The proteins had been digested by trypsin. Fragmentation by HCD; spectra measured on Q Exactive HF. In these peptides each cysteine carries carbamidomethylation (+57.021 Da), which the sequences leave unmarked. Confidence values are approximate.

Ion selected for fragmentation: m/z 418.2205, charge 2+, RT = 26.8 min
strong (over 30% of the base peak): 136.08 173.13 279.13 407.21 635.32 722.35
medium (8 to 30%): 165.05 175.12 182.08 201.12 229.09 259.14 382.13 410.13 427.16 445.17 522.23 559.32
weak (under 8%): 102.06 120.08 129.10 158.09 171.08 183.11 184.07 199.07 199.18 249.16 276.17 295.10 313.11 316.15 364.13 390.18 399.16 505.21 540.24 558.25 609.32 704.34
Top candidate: ISLDMTR [very strong]
Calculated mass: 834.4269 Da
Error: -0.6 ppm
Intensity explained: 57%
Bonds covered: 6 of 6
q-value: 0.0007
Measured neutral mass: 834.426 Da
Order taken from the database: none
Interpreted peaks: y1-17 158.09 | a2 173.13 | y1 175.12 | b2-18 183.11 | b2 201.12 | y2-17 259.14 | y2 276.17 | int(SLD) 316.15 | y3-17 390.18 | y3 407.21 | y4-17 505.21 | y4 522.23 | y5 635.32 | y6-18 704.34 | y6 722.35